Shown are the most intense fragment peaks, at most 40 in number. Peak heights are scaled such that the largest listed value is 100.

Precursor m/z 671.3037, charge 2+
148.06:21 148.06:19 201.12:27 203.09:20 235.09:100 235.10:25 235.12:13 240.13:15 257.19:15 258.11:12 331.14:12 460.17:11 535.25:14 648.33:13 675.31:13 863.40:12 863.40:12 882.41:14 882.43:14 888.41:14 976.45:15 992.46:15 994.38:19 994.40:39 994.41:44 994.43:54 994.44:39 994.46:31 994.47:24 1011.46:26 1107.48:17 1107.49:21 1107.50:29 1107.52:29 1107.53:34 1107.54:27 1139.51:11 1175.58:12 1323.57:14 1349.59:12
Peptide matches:
1. MAQEKSFGDISE (secure, 99%)
Calculated mass: 1340.5918 Da; Error: +0.8 ppm; Explained intensity: 36%; Measured neutral mass: 1340.593 Da
Fragment annotation:
148.06  y1 +E
235.09  y2 +S
882.43  y8
1011.46  y9 +E
1139.51  y10 +Q
203.09  b2 +MA
331.14  b3 +Q
460.17  b4 +E
675.31  b6 +KS
994.43  b9 +FGD
1107.52  b10 +I
976.45  b9-18

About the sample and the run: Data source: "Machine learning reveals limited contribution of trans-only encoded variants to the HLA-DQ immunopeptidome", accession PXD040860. Species sampled: Homo sapiens. Conditions of this sample: run type: fraction series; strain: IHW09004; material: HLA-homozygous B lymphoblastoid cells; medium: RPMI with 15% fetal bovine serum and sodium pyruvate; extract: HLA-DQ-bound peptides (SPVL3 antibody affinity eluate); fraction: RP-HPLC fraction 18. The spectra come from peptides that were not subjected to protease digestion. Spectra were acquired on TripleTOF 5600.